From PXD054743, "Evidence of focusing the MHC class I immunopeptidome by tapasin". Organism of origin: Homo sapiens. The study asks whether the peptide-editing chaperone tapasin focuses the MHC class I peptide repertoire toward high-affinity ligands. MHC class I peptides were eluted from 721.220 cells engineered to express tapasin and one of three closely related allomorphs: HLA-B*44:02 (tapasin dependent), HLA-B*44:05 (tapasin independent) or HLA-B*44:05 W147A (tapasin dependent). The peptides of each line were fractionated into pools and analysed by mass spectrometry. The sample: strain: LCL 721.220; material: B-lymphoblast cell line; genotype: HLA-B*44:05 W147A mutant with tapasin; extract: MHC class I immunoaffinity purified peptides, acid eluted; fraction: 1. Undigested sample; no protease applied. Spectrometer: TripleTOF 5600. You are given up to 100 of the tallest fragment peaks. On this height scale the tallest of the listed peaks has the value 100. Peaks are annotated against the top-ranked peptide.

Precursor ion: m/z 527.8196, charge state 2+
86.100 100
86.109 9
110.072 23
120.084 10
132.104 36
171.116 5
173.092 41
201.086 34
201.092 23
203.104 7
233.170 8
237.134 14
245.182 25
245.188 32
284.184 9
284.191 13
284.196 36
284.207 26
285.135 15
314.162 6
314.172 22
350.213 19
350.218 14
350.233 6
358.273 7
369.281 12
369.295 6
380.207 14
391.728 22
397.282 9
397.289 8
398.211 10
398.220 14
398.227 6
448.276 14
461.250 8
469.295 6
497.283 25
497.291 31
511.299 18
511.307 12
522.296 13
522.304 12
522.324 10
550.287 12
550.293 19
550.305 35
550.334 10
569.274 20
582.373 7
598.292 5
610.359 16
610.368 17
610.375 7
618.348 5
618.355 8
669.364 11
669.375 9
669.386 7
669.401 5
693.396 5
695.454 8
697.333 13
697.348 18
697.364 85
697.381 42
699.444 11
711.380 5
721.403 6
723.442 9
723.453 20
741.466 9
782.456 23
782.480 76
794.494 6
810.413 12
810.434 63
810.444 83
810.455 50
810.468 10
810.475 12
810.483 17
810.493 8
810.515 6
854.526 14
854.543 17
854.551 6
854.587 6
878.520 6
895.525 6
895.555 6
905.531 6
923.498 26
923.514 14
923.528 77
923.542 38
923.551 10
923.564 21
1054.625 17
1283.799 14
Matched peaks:
132.104 → y1 +L
245.188 → y2 +L
358.273 → y3 +L
741.466 → y6 +VHF
854.551 → y7 +L
201.086 → b2 +AE
314.172 → b3 +L
550.293 → b5 +VH
697.364 → b6 +F
810.455 → b7 +L
923.528 → b8 +L
905.531 → b8-H2O
173.092 → a2
522.304 → a5
669.375 → a6
782.456 → a7
1054.625 → precursor
350.218 → internal LVH
398.220 → internal HFL
497.291 → internal LVHF
511.307 → internal HFLL
110.072 → immonium H
Rank 1: AELVHFLLL
Assignment confidence: firm
Mods: none
Formula: C52H83N11O12
Calculated mass: 1053.6223 Da
Explained intensity: 31%
Bonds covered: 6 of 8
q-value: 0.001
Observed mass: 1053.625 Da